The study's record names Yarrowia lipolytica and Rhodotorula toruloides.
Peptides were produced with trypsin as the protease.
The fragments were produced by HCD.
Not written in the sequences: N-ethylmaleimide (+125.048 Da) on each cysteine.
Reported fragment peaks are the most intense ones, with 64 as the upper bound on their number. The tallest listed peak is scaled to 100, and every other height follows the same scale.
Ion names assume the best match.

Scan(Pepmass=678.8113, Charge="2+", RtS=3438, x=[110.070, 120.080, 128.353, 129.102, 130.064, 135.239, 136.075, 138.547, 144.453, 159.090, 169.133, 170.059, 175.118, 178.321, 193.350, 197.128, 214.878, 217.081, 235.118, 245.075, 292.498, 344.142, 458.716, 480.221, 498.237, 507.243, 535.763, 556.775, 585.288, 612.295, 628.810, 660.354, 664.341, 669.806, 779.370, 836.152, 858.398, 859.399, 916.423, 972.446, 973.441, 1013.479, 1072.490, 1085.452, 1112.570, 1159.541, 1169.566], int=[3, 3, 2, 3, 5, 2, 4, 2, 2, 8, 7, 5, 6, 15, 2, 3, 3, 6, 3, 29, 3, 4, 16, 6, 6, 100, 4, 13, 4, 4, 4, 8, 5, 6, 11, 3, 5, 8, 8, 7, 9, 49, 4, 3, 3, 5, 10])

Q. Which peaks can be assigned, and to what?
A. {"175.118": "y1 +R", "664.341": "y5", "779.370": "y6 +D", "916.423": "y7 +H", "458.716": "y7++", "1013.479": "y8 +P", "507.243": "y8++", "556.775": "y9++ +V", "245.075": "b2 +DE", "344.142": "b3 +V", "498.237": "y8-H2O++", "612.295": "y10-H2O++", "217.081": "a2", "669.806": "parent-H2O++", "169.133": "internal VP-CO", "197.128": "internal VP", "235.118": "internal PH", "480.221": "internal HDNL", "110.070": "immonium H", "120.080": "immonium F"}

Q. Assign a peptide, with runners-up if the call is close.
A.
- DEVPHDNLFDR: 0.99

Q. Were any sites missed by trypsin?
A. Count: 0.

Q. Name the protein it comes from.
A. Chaperonin Cpn60/TCP-1 family (Rt10032_c09g3868, A0A511KHJ6, Rhodotorula toruloides), residues 482 to 492 (shared; other genes: 3).

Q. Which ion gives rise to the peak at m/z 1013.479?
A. The ion observed at m/z 1013.479 is y8. It represents the last 8 residues (PHDNLFDR), charge 1+.